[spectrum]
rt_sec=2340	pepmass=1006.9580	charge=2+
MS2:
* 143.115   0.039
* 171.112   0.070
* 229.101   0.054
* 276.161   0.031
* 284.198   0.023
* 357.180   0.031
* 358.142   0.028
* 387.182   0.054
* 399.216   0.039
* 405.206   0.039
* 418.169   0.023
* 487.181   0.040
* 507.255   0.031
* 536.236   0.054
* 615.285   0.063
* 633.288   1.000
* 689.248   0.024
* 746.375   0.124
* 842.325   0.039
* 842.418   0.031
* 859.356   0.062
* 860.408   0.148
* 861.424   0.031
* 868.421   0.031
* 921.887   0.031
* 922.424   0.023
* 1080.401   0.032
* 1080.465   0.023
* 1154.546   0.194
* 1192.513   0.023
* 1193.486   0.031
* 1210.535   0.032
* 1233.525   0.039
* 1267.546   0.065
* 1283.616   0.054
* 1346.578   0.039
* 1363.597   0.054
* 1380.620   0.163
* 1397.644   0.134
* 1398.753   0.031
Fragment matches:
ion	m/z
b2	171.112
internal-PM	229.101
y2	276.161
b3	284.198
internal-PME	358.142
y3-H2O	387.182
y3	405.206
internal-PMEE	487.181
y4	536.236
y5-H2O	615.285
y5	633.288
y6	746.375
b8-NH3	842.325
y7-H2O	842.418
b8	859.356
y7	860.408
y15++	921.887
y9	1154.546
b11	1267.546
y10	1283.616
b12-NH3	1363.597
b12	1380.620
y11	1397.644
Possible identities:
* AVLDGC(+57.02)NEFFNLPMEEK [99%]
Elemental formula: C88H133N21O29S2
Calculated monoisotopic mass: 2011.9019 Da
Bonds covered: 11 of 16
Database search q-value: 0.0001
Observed mass: 2011.901 Da

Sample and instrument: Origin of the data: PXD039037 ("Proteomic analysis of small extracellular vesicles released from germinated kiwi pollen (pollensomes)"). Species sampled: Actinidia chinensis. Extracellular vesicles (pollensomes) were isolated from the medium of kiwi pollen germinated in vitro and profiled by proteomics. The aim was to characterise the vesicle proteome and its markers such as ALIX homolog. Sample details: material: extracellular vesicles from pollen; treatment: germinated pollen; medium: germination medium (10% sucrose, boric acid, calcium nitrate). The digesting enzyme was trypsin. Instrument for these spectra: TripleTOF 6600.